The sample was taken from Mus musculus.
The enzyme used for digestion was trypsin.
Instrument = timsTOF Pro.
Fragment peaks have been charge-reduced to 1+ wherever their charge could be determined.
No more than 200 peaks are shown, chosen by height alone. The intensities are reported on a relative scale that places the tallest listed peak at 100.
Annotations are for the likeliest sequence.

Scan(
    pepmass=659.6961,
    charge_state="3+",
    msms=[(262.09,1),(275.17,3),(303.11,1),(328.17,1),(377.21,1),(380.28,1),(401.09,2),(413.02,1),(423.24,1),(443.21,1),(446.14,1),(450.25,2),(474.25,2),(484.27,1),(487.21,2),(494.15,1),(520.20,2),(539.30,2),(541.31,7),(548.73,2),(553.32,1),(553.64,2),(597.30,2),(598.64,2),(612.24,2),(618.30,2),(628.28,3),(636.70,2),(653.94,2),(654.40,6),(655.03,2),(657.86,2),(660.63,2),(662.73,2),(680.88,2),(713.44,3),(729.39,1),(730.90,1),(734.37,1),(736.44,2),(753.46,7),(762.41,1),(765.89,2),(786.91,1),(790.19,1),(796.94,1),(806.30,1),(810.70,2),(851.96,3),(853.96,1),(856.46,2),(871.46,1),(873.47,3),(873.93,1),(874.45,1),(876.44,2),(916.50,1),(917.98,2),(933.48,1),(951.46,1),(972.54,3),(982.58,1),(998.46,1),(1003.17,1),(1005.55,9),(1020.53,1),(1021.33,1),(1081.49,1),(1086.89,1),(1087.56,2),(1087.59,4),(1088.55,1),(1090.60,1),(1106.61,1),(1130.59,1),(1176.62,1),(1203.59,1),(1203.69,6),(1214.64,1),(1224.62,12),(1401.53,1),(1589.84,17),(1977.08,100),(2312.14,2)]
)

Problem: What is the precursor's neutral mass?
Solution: Evaluating 3 × (m/z − 1.00728) gives 1976.066 Da.

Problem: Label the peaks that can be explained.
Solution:
y2	275.17
b5	541.31
b6	654.40
b12-18^2+	657.86
b13^2+	730.90
b7-17	736.44
b7	753.46
b14-17^2+	786.91
b15^2+	851.96
y7-17	856.46
y7	873.47
y8	972.54
b9	1005.55
y9	1087.56
b10-17	1087.59
b11	1203.69
y10	1224.62
b14	1589.84
prec	1977.08

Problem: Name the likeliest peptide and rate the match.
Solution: RVGIDLVHDVVEQELQK
Confidence: firm

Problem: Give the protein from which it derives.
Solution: Tektin-1 (Tekt1, Q9DAJ2), residues 122 to 138.